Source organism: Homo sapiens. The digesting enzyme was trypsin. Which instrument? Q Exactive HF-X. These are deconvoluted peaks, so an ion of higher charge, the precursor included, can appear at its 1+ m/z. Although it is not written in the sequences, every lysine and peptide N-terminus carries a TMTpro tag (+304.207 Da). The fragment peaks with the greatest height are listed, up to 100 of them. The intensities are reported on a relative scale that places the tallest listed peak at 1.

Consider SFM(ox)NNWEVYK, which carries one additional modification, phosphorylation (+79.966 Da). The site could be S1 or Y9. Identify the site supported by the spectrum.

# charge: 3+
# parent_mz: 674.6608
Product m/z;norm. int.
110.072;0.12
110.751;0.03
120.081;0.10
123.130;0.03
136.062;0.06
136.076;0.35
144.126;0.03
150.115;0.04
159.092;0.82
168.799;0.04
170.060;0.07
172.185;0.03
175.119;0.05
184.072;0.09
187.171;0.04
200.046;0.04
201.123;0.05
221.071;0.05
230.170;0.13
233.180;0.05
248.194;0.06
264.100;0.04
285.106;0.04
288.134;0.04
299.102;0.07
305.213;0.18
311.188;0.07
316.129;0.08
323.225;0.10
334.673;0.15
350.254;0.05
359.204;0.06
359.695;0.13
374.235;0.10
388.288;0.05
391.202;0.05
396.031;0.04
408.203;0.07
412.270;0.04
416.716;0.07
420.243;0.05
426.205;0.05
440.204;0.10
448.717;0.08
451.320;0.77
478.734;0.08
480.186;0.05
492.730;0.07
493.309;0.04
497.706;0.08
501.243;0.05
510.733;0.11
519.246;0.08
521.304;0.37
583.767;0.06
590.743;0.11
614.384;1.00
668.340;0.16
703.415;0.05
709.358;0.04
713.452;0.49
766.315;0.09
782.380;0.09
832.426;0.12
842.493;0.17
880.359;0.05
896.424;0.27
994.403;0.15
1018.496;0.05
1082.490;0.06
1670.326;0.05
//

Evidence: y2 at 614.384, y3 at 713.452 and y4 at 842.493. Fits S1. Does not fit Y9. Result: site S1, S(ph)FM(ox)NNWEVYK.

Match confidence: 0.99
Marked peaks: immonium F 120.081 | immonium Y 136.076 | immonium W 159.092 | internal WE-CO 288.134 | tag ion 305.213 | internal WE 316.129 | y1 451.320 | b2-H3PO4 521.304 | y2 614.384 | b3-H3PO4 668.340 | y3 713.452 | b3 766.315 | b4-H3PO4 782.380 | y4 842.493 | b4 880.359 | b5-H3PO4 896.424 | b5 994.403